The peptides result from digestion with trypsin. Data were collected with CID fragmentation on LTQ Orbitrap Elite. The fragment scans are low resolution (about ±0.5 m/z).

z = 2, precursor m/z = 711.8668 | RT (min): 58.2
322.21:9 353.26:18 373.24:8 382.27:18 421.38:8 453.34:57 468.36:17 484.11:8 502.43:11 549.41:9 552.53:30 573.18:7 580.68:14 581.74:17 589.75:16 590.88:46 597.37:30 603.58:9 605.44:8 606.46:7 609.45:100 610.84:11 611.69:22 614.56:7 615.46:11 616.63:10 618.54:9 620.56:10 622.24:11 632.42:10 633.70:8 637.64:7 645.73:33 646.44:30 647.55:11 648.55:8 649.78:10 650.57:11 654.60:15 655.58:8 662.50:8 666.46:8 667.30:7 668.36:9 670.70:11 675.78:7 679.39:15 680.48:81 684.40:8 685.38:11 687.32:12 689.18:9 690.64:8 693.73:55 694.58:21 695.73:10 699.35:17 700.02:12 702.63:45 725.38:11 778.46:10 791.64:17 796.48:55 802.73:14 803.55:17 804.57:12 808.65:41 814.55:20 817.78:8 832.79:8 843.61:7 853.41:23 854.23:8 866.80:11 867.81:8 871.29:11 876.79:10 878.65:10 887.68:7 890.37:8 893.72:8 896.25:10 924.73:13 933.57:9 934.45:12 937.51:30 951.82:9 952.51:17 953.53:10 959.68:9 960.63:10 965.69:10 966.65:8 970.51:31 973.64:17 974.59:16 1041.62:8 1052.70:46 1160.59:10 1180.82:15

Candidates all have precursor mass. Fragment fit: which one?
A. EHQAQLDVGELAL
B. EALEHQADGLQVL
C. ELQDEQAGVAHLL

Answer: C, ELQDEQAGVAHLL. The counts of b and y ions that match are 4 for A, 6 for B and 18 for C.

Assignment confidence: very high
Ion assignments: b3-18 353.26 | y3 382.27 | y4 453.34 | b4-18 468.36 | y5 552.53 | y11^2 590.88 | b5-18 597.37 | y6 609.45 | b5 615.46 | b12^2 646.44 | y7-18 662.50 | y7 680.48 | precursor-18^2 702.63 | b6-18 725.38 | b7-18 796.48 | y8 808.65 | b7 814.55 | b8-18 853.41 | b8-18 M+1 854.23 | y9 937.51 | b9-18 952.51 | b9 970.51 | b10 1041.62 | y10 1052.70 | b11-18 1160.59 | y11 1180.82